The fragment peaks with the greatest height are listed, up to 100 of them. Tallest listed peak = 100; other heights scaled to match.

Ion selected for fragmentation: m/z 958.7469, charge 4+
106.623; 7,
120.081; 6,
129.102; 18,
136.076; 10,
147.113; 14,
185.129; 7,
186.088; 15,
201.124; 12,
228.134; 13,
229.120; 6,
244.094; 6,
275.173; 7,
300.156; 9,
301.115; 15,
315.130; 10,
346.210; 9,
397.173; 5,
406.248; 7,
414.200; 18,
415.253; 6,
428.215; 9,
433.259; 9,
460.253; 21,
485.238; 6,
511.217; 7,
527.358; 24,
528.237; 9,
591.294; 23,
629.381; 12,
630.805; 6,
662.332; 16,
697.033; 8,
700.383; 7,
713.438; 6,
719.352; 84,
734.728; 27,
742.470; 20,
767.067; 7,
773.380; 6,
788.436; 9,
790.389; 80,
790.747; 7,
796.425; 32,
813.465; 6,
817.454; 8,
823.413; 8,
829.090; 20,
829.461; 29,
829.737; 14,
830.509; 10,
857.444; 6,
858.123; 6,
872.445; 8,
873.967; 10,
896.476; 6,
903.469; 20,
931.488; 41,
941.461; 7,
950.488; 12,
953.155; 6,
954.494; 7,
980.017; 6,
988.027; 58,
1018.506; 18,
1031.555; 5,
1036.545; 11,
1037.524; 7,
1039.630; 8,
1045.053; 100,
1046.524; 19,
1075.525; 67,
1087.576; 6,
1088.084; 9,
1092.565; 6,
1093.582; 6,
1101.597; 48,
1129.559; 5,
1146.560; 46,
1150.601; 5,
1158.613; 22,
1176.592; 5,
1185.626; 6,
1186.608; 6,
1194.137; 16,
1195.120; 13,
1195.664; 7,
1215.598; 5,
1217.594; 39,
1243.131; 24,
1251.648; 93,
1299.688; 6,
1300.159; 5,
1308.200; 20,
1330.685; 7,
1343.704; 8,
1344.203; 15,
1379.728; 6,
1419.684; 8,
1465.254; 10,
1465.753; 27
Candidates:
#1 RYIPVISPIGVDHQGNDLNLNADIAAGDIAGAMNAQK, probability 99%
Modified residues: none
Chemical formula: C165H267N49O54S
Monoisotopic mass: 3830.9374 Da
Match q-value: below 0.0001
Source protein: Acetylglutamate kinase (argB, Q6M154)
Location: 170-206
Species: Methanococcus maripaludis
Order taken from the database: R1-I3, P4-V5, P8-I9, G10-Q14, G15-N16
Fragment assignments:
* 1045.053 = b19^2+
* 1251.648 = b23^2+
* 719.352 = y7
* 790.389 = y8
* 1075.525 = y11
* 988.027 = b18^2+
* 1101.597 = b20^2+
* 1146.560 = y12
* 931.488 = b17^2+
* 1217.594 = y13
* 796.425 = b22^3+
* 1465.753 = b28^2+ isotope
* 734.728 = b20^3+
* 1243.131 = b23-NH3^2+
* 591.294 = y5
* 1158.613 = b21^2+
* 460.253 = y4
* 1308.200 = b24^2+
* 903.469 = y9
* 742.470 = b6
* 1018.506 = y10
* 129.102 = y1-H2O
* 414.200 = internal-LNAD
* 1194.137 = b22^2+
* 662.332 = y6
* 1344.203 = b25^2+ isotope
* 186.088 = internal-QG
* 301.115 = internal-NAD
* 147.113 = y1
* 228.134 = internal-LN
* 629.381 = b5
* 201.124 = internal-IS
* 1036.545 = b19-NH3^2+
* 1465.254 = b28^2+
* 873.967 = b16^2+
* 315.130 = internal-AAGD
* 136.076 = imm(Y)
* 346.210 = y3
* 433.259 = b3
* 300.156 = internal-ADI
* 788.436 = b14^2+
* 1039.630 = b9
* 697.033 = b19^3+
* 1343.704 = b25^2+
* 872.445 = y18^2+
* 275.173 = y2
* 954.494 = p-NH3^4+
* 406.248 = b7-H2O^2+
* 185.129 = internal-IA
* 1330.685 = y14
* 244.094 = internal-AGD
* 229.120 = internal-DL
* 1185.626 = b22-NH3^2+
* 415.253 = b7^2+
* 1186.608 = b35^3+
* 1299.688 = b24-NH3^2+

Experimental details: The study's record names Nitratidesulfovibrio vulgaris str. Hildenborough and Methanococcus maripaludis S2. Sample conditions: treatment: monoculture; material: whole cells; medium: CCMA medium, anaerobic, 37 °C; time: stationary phase. Enzymatic digestion was performed using trypsin. The instrument was Orbitrap Exploris 480, and the fragmentation method was HCD.